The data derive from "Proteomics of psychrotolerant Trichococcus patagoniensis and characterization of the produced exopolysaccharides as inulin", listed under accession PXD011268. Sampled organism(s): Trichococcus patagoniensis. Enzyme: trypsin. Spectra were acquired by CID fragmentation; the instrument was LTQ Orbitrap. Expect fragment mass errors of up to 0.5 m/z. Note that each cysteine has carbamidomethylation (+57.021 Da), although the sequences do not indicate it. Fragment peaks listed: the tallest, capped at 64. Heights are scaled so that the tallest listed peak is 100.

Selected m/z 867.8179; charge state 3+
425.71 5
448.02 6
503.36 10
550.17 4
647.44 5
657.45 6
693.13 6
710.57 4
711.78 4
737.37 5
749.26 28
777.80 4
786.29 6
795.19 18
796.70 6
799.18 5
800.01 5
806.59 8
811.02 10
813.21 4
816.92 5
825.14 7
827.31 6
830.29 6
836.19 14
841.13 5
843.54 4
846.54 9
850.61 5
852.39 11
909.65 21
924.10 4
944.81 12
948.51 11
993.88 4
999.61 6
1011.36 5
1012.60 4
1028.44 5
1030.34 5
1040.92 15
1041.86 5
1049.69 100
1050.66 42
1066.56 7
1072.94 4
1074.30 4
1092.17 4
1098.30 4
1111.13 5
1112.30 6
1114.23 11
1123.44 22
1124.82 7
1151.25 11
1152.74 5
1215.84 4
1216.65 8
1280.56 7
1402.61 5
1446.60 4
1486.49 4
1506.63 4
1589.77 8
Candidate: IGNAM(ox)PLANIPVGTVIHNIETKPGK as its M+1 isotope
Certainty: speculative
Not ruled out: IGNAM(ox)PLAN(deam)IPVGTVIHNIETKPGK, speculative
Interpreted peaks (top candidate):
b5+	503.36
y21+++	749.26
y15++	795.19
y23+++	811.02
y16++	852.39
y18++	944.81
y20-H2O++ or y20-NH3++	1040.92
y20++	1049.69
y21-H2O++	1114.23
y21++	1123.44
y23++	1215.84
y15+	1589.77